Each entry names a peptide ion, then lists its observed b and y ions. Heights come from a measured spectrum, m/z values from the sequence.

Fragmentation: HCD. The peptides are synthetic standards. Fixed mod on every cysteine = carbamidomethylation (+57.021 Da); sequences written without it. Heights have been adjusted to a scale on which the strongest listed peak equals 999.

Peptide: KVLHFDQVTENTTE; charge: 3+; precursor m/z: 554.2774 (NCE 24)
148.060 999 y1
249.108 519 y2
370.708 40 b6++
434.737 60 b7++
478.314 50 b4
484.272 210 b8++
534.795 100 b9++
599.317 200 b10++
656.338 450 b11++
706.862 689 b12++
757.386 490 b13++
766.865 190 y13++
967.536 80 b8

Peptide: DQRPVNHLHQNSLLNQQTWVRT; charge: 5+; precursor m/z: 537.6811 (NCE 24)
120.066 295 y1
276.167 136 y2
281.161 114 y4++
331.685 114 y5++
375.235 477 y3
395.714 45 y6++
424.212 45 b7++
447.225 159 b11+++
476.236 636 b12+++
513.931 431 b13+++
549.284 182 b9++
551.625 250 b14+++
561.314 999 y4
589.640 522 b15+++
632.326 250 b16+++
662.362 999 y5
670.334 91 b11++
713.850 318 b12++
770.392 477 b13++
790.421 182 y6
826.934 477 b14++
883.956 114 b15++

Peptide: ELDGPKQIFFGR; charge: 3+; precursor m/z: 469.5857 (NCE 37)
175.119 320 y1
232.140 280 y2
243.134 30 b2
263.642 10 y4++
379.209 929 y3
496.787 30 y8++
525.298 80 y9++
526.277 999 y4
582.812 50 y10++
639.361 609 y5
767.420 260 y6
881.473 10 b8
895.515 80 y7

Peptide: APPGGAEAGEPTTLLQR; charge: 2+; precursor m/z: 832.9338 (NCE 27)
169.097 220 b2
175.119 20 y1
266.150 20 b3
303.178 20 y2
323.171 20 b4
380.193 40 b5
416.262 30 y3
451.230 60 b6
529.346 10 y4
580.273 80 b7
630.393 10 y5
651.310 90 b8
708.331 20 b9
748.889 330 y15++
797.415 999 y16++
828.494 230 y7
837.374 100 b10
957.536 30 y8
1014.558 150 y9
1085.595 120 y10
1214.638 90 y11
1285.675 40 y12
1342.696 40 y13
1399.718 60 y14
1496.770 549 y15

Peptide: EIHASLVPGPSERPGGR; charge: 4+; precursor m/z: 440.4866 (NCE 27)
175.119 10 y1
285.819 30 y8+++
337.177 370 y10+++
379.699 10 y7++
380.193 20 b3
386.215 20 y4
428.225 130 y8++
451.230 30 b4
456.736 200 y9++
505.262 999 y10++
506.271 120 y15+++
538.262 50 b5
651.346 130 b6
750.414 60 b7

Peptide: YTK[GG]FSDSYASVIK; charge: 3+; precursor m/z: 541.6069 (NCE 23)
147.113 120 y1
259.171 50 y5++
260.197 60 y2
265.118 180 b2
340.703 130 y6++
359.265 50 y3
371.182 50 b5++
384.219 170 y7++
428.695 170 b6++
441.732 40 y8++
446.297 290 y4
472.211 120 b7++
485.248 40 y9++
507.256 40 b3
517.334 999 y5
553.743 80 b8++
558.782 60 y10++
654.325 80 b4
679.851 440 y11++
680.398 480 y6
730.375 240 y12++
741.357 70 b5
767.430 350 y7
856.384 150 b6
882.457 160 y8
943.416 210 b7
1106.479 30 b8

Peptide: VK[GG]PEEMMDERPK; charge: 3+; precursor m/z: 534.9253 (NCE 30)
147.113 70 y1
244.166 40 y2
265.158 30 y4++
322.672 20 y5++
342.214 150 b2
349.179 20 b5++
388.192 70 y6++
400.267 60 y3
453.712 60 y7++
518.234 20 y8++
529.309 230 y4
568.309 50 b4
582.755 30 y9++
631.281 999 y10++
644.336 410 y5
697.352 210 b5
752.350 110 y11++
775.377 320 y6
828.392 130 b6
906.417 110 y7
1035.460 90 y8
1164.502 40 y9

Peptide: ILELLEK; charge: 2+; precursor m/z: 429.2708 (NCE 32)
147.113 320 y1
227.175 519 b2
276.155 669 y2
356.218 849 b3
372.729 20 y6++
389.239 619 y3
469.302 100 b4
502.324 470 y4
631.366 999 y5
744.450 869 y6

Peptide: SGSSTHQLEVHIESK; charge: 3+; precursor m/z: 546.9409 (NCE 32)
145.061 959 b2
147.113 380 y1
232.093 260 b3
234.145 849 y2
307.169 599 y5++
343.149 30 b7++
356.703 559 y6++
363.187 490 y3
399.691 50 b8++
421.224 50 y7++
464.212 70 b9++
476.271 659 y4
477.766 90 y8++
541.796 70 y9++
557.231 140 b6
582.276 470 b11++
610.325 749 y10++
613.330 699 y5
638.818 110 b12++
660.849 390 y11++
685.290 190 b7
703.339 370 b13++
704.365 669 y12++
712.399 380 y6
746.855 150 b14++
747.881 999 y13++
776.392 739 y14++
798.374 180 b8
841.441 270 y7
927.417 420 b9
954.525 300 y8
1026.485 320 b10
1082.584 200 y9
1219.643 30 y10

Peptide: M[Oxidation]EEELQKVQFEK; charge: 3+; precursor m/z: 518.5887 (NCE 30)
147.113 640 y1
276.155 203 y2
277.085 250 b2
325.679 62 y5++
389.727 281 y6++
406.128 156 b3
423.224 484 y3
453.756 219 y7++
510.298 390 y8++
535.170 187 b4
551.282 671 y4
574.819 468 y9++
639.340 905 y10++
648.255 94 b5
650.351 999 y5
703.862 468 y11++
776.313 31 b6
778.446 593 y6
904.408 16 b7
906.504 172 y7
1019.588 78 y8

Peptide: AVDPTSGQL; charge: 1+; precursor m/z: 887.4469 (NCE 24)
260.160 20 y2
286.140 30 b3
383.193 10 b4
404.214 40 y4
484.240 100 b5
505.262 20 y5
571.272 180 b6
602.314 999 y6
628.294 210 b7
717.341 539 y7
756.352 739 b8

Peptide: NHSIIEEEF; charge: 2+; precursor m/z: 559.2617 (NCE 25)
166.086 999 y1
252.109 110 b2
295.129 100 y2
339.141 90 b3
347.680 40 b6++
412.201 90 b7++
424.171 30 y3
452.225 250 b4
476.722 90 b8++
553.214 40 y4
565.309 480 b5
694.352 470 b6
823.394 809 b7
952.437 989 b8
1003.473 20 y8

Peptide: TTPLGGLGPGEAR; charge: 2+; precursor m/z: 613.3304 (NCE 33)
203.103 120 b2
246.156 140 y2
413.239 10 b4
432.220 10 y4
463.756 20 y10++
512.283 979 y11++
529.273 180 y5
562.807 40 y12++
586.294 480 y6
699.378 90 y7
756.400 180 y8
813.421 999 y9
926.505 260 y10
1023.558 350 y11